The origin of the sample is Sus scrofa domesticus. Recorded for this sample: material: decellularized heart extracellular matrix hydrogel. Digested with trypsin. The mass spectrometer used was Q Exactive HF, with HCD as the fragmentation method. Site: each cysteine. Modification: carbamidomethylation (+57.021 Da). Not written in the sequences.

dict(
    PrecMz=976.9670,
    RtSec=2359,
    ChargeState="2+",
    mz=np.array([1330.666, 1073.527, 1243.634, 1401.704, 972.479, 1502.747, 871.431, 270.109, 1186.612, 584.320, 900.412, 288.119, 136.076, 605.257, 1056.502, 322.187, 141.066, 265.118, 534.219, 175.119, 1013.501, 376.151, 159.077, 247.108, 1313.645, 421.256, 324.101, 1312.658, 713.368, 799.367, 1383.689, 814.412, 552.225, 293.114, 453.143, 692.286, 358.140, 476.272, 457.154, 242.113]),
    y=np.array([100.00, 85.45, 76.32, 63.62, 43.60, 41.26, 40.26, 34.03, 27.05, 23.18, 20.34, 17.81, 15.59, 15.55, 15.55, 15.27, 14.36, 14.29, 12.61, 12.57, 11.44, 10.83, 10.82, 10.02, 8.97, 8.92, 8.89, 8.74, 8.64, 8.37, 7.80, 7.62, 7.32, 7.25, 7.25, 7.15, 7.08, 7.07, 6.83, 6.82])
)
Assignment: GTEYTASGLTTGTEYVFR (firm, 99%)
Mods: none; Backbone bonds with an ion: 16 of 17
Ions assigned: [(136.076, "imm Y"), (141.066, "b2-H2O"), (159.077, "b2"), (175.119, "y1"), (247.108, "internal-YT-H2O"), (265.118, "internal-YT"), (270.109, "b3-H2O"), (288.119, "b3"), (293.114, "internal-EY"), (322.187, "y2"), (421.256, "y3"), (534.219, "b5-H2O"), (552.225, "b5"), (584.320, "y4"), (605.257, "b6-H2O"), (692.286, "b7-H2O"), (713.368, "y5"), (814.412, "y6"), (871.431, "y7"), (972.479, "y8"), (1056.502, "y9-NH3"), (1073.527, "y9"), (1186.612, "y10"), (1243.634, "y11"), (1312.658, "y12-H2O"), (1313.645, "y12-NH3"), (1330.666, "y12"), (1383.689, "y13-H2O"), (1401.704, "y13"), (1502.747, "y14")]